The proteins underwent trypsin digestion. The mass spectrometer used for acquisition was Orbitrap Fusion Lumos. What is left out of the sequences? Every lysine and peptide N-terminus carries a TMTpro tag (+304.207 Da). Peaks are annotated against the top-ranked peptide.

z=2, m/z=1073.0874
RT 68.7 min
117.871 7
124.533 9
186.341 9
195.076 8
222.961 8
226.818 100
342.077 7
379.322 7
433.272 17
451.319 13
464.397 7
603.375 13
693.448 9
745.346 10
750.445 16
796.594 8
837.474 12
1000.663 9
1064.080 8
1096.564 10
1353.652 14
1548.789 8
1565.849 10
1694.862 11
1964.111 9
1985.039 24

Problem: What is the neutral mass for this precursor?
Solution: The m/z less the proton mass (1.00728), all multiplied by 2, is 2144.160 Da.

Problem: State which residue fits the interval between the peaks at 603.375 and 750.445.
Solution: The gap comes to 147.070. The residue that fits is phenylalanine (F), residue mass 147.068.

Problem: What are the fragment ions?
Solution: b1 at 433.272, y1 at 451.319, b3 at 603.375, y3 at 693.448, b4 at 750.445, b5 at 837.474, precursor-H2O^2 at 1064.080, b8 at 1096.564, b10 at 1353.652, b12-NH3 at 1548.789, b13 at 1694.862

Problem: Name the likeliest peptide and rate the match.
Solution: QLGFSGSDEQVLEK
ID confidence: 99%
Not ruled out: none in contention

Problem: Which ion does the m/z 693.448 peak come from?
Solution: The peak at m/z 693.448 is assigned to y3, which represents the last 3 residues (LEK), charge 1+.

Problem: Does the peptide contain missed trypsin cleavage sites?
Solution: None present.

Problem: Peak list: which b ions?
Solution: b1, b3, b4, b5, b8, b10 and b13.